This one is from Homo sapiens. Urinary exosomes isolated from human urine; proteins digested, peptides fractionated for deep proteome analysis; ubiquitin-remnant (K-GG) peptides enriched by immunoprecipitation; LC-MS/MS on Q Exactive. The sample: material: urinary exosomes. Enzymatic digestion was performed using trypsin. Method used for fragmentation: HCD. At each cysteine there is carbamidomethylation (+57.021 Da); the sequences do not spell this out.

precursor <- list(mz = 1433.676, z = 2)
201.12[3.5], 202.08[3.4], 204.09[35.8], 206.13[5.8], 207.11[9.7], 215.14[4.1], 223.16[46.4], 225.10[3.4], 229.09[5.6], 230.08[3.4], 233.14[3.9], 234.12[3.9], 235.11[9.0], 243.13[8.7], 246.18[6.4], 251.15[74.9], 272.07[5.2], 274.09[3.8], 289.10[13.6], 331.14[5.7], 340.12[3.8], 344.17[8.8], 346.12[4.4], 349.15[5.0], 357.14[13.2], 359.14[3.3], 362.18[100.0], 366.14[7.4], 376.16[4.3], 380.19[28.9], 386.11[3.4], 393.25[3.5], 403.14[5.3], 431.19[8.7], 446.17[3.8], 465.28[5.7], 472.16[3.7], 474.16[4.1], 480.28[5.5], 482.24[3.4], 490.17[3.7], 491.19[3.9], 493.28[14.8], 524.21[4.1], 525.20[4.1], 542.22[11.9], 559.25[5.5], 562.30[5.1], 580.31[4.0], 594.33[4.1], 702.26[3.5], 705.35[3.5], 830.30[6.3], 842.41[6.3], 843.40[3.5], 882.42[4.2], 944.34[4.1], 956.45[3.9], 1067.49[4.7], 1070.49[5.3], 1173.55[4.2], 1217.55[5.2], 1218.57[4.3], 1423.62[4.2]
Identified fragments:
- 246.18: y2+
- 393.25: y3+
- 480.28: y4+
- 594.33: y5+
- 882.42: y7+
- 1067.49: y9+
- 1423.62: y13+
- 251.15: b2+
- 380.19: b3+
- 493.28: b4+
- 580.31: b5+
- 842.41: b7+
- 956.45: b8+
- 1070.49: b9+
- 1217.55: b10+
- 705.35: y6-NH3+
- 233.14: b2-H2O+
- 362.18: b3-H2O+
- 562.30: b5-H2O+
- 223.16: a2+
- 465.28: a4+
- 201.12: IS internal
- 202.08: NS internal
- 207.11: SF-CO internal
- 215.14: LE-CO internal
- 229.09: NN internal
- 230.08: DN internal
- 235.11: SF internal
- 243.13: LE internal
- 289.10: QC internal
- 331.14: NSF-H2O internal
- 346.12: GQC internal
- 349.15: NSF internal
- 357.14: PSGD internal
- 376.16: NNF internal
- 403.14: CQN internal
- 490.17: CQNS internal
- 491.19: FDNN internal
- 542.22: PSGDGQ internal
Call: HLEISFDNNFLIPSGDGQCQNSFVK - 0.99
Modified residues: only the fixed ones | Molecular formula: C126H188N34O41S | Calculated mass: 2865.3392 Da | Explained intensity: 76% | Backbone bonds with an ion: 15 of 24 | Protein: Cubilin (CUBN, O60494) | Precursor neutral mass: 2865.337 Da | Residues whose order the peaks leave open: H1-L2, F6-D7, P13-D16, G17-Q18, C19-Q20, V24-K25